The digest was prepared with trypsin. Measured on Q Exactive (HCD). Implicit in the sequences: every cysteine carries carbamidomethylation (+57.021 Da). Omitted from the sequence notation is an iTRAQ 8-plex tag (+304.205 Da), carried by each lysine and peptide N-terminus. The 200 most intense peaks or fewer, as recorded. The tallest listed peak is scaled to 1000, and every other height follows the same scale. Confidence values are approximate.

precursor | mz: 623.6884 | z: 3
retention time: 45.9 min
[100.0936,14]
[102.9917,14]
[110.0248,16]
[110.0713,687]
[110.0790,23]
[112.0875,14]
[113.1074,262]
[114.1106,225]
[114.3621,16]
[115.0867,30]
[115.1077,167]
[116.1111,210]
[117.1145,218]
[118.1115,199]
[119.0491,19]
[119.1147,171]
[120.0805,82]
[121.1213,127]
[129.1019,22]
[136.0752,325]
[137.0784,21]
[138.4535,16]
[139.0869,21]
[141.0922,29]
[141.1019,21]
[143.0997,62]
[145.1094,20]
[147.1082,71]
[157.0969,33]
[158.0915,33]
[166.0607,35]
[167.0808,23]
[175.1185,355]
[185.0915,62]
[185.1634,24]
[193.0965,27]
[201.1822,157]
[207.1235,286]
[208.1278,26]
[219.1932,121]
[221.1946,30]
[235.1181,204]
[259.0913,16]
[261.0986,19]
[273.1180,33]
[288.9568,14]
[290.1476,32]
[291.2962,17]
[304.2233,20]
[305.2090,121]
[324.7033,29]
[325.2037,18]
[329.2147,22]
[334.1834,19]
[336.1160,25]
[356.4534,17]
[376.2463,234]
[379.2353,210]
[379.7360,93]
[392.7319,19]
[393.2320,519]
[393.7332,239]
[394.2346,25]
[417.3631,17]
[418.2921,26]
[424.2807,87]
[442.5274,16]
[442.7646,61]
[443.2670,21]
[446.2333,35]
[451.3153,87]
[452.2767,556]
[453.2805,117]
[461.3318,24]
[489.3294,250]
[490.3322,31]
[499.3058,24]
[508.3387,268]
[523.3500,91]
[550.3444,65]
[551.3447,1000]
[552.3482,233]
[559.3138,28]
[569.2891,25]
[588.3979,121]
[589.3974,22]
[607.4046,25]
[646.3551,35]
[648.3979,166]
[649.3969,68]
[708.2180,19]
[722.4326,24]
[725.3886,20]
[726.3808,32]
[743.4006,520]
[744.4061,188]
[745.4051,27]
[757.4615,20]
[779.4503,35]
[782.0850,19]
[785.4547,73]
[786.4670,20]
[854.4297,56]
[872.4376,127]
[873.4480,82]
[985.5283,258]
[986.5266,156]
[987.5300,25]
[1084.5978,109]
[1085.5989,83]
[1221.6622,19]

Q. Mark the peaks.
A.
175.12 y1+ +R
290.15 y2+ +D
446.23 y4+ +GV
559.31 y5+ +L
646.36 y6+ +S
743.40 y7+ +P
872.44 y8+ +E
985.53 y9+ +I
1084.60 y10+ +V
1221.66 y11+ +H
452.28 b1+ +F
551.34 b2+ +V
648.40 b3+ +P
785.45 b4+ +H
393.23 b4++
442.76 b5++ +V
499.31 b6++ +I
158.09 y1-NH3+
273.12 y2-NH3+
725.39 y7-H2O+
726.38 y7-NH3+
854.43 y8-H2O+
424.28 a1+
523.35 a2+
757.46 a4+
129.10 int(GV-CO)
157.10 int(GV)
167.08 int(PS-H2O)
185.09 int(PS)
207.12 int(PH-CO)
235.12 int(PH)
334.18 int(VPH)
569.29 int(PSLGVD)
110.07 immonium H
112.09 immonium R-NH3
305.21 whole tag
113.11 reporter
114.11 reporter
115.11 reporter
116.11 reporter
117.11 reporter
118.11 reporter
119.11 reporter
121.12 reporter
208.13 int(PH-CO) 13C
393.73 b4++ 13C
394.23 b4++ 13C2
443.27 b5++ 13C
453.28 b1+ 13C
552.35 b2+ 13C
649.40 b3+ 13C
744.41 y7+ 13C
745.41 y7+ 13C2
873.45 y8+ 13C
986.53 y9+ 13C
987.53 y9+ 13C2
1085.60 y10+ 13C

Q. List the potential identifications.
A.
* FVPHVIEPSLGVDR (0.99)

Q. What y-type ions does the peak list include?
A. y1, y2, y4, y5, y6, y7, y8, y9, y10 and y11.

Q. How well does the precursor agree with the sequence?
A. theoretical_mz=623.6894; error=-1.6 ppm.

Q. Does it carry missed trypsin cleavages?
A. No missed sites.

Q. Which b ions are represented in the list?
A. b1, b2, b3, b4, b5 and b6.